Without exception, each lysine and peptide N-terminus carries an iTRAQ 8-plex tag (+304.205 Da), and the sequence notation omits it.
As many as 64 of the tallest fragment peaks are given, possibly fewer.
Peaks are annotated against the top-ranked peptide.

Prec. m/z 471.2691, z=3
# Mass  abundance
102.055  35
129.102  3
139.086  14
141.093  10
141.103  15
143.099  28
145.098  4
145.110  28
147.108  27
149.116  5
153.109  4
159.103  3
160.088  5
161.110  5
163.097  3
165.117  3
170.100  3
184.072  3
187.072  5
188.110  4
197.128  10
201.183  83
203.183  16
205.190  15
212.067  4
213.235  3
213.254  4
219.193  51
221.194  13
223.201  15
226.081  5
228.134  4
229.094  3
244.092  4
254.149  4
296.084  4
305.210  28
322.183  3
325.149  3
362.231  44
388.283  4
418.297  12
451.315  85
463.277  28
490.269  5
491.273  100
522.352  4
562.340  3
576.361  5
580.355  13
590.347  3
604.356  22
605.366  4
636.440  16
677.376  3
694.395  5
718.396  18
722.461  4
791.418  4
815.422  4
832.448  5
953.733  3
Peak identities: [(451.32, "y1 +K"), (580.36, "y2 +E"), (694.40, "y3 +N"), (362.23, "b1 +G"), (491.27, "b2 +E"), (604.36, "b3 +L"), (718.40, "b4 +N"), (832.45, "b5 +N"), (562.34, "y2-H2O"), (677.38, "y3-NH3"), (791.42, "y4-NH3"), (815.42, "b5-NH3"), (463.28, "a2"), (576.36, "a3"), (102.06, "Imm-E"), (305.21, "tag ion")]
Peptide candidates:
  GELNNEK	99%
Theoretical neutral mass: 1410.7928 Da
Mass error: -5.2 ppm
Cleavages seen: 6 of 6
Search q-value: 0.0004
Taxon: Acanthochromis polyacanthus
Neutral mass: 1410.785 Da

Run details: The sample under study is from Acanthochromis polyacanthus. Conditions of this sample: material: whole brain; time: juvenile, 5 weeks old; extract: protein, tryptic peptides, SCX fractionated; mixed channels: control and elevated CO2 (short-term, long-term, inter-generational) for sensitive and tolerant parental phenotypes. Digest: trypsin. Analysis was carried out on Q Exactive HF.